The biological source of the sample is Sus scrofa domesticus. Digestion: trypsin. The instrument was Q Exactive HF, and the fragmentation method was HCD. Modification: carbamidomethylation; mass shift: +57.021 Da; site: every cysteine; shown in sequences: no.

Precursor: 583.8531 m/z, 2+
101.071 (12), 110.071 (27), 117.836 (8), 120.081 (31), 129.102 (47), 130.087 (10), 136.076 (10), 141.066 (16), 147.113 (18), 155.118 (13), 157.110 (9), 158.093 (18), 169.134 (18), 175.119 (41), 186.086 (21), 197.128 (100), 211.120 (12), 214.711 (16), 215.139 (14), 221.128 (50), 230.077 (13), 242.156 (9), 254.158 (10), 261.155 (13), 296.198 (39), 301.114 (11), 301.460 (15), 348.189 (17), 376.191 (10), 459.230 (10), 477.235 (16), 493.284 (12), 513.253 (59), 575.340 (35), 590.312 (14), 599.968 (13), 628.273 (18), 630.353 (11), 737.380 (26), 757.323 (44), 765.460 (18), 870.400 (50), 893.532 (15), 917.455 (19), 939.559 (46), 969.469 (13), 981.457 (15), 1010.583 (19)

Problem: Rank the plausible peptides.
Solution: RAPLVVEQVR [very strong]

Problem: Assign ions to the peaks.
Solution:
  101.071 imm Q
  157.110 y(1)-H2O+
  158.093 y(1)-NH3+
  175.119 y(1)+
  211.120 b(2)-NH3+
  575.340 p-NH3++
  630.353 y(5)+
  765.460 b(7)+
  893.532 b(8)+
  939.559 y(8)+
  1010.583 y(9)+